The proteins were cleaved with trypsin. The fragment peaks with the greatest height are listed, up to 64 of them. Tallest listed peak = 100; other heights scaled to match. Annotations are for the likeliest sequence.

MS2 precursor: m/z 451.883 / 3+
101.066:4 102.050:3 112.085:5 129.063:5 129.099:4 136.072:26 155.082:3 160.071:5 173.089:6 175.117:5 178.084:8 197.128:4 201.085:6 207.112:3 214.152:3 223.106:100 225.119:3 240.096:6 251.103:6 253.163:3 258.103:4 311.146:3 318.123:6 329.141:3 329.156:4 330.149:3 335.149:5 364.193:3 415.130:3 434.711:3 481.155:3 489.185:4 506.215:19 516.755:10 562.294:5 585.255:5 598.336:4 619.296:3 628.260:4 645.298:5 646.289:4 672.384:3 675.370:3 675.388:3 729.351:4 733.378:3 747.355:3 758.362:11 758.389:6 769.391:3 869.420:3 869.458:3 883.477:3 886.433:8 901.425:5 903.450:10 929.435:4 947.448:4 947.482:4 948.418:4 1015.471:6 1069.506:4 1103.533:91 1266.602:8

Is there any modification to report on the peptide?
Yes - carbamidomethylation on C10.

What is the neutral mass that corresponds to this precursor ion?
Applying (m/z − 1.00728) × 3 yields 1352.627 Da.

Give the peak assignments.
175.117  y1
201.085  int AE
223.106  a2
251.103  b2
318.123  y2-NH3
335.149  y2
489.185  y4-NH3
506.215  y4
516.755  y8²⁺
645.298  y5-NH3
758.362  y6-NH3
886.433  y7-NH3
903.450  y7
1015.471  y8-NH3
1103.533  y9
1266.602  y10

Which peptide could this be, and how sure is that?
{"SYAEQLRGNC[Carbamidomethyl]R": "almost certain, 99%"}